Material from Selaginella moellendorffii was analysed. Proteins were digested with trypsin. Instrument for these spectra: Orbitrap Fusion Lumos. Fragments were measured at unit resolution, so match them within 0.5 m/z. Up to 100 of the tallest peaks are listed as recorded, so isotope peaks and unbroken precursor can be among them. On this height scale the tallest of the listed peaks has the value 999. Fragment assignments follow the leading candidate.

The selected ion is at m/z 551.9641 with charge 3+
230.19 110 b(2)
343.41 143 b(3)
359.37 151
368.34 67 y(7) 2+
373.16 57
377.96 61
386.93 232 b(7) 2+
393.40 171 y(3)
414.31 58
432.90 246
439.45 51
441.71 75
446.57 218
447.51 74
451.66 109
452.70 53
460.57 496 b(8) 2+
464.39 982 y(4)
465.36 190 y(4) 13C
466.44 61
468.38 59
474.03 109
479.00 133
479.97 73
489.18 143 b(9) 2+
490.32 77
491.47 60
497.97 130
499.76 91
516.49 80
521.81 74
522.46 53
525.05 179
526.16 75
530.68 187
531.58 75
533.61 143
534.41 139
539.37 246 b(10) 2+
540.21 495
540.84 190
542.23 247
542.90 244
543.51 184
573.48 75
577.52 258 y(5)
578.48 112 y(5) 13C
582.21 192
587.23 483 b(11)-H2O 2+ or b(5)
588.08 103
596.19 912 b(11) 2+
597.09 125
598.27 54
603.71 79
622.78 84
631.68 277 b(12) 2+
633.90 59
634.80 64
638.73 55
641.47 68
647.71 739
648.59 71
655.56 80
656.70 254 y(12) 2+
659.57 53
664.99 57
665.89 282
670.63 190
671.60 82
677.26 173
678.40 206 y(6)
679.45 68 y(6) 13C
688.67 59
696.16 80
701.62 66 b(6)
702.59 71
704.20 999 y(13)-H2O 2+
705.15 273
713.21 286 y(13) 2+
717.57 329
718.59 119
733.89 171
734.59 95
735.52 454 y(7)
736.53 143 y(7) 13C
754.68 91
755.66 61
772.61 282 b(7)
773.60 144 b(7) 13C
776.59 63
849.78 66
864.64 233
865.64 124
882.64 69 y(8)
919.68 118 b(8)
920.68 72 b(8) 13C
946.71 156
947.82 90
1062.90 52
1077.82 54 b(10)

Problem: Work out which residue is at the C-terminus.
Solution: R (arginine).

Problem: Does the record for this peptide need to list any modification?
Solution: Yes, list oxidation on M13.

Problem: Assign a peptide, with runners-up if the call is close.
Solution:
1. TKLPFNAFGTLAM(+15.99)AR 99%

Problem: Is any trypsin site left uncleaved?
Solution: The missed-cleavage count is 1, with no cut after K2.

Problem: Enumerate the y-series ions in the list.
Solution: y3, y4, y5, y6, y7, y8, y12 and y13.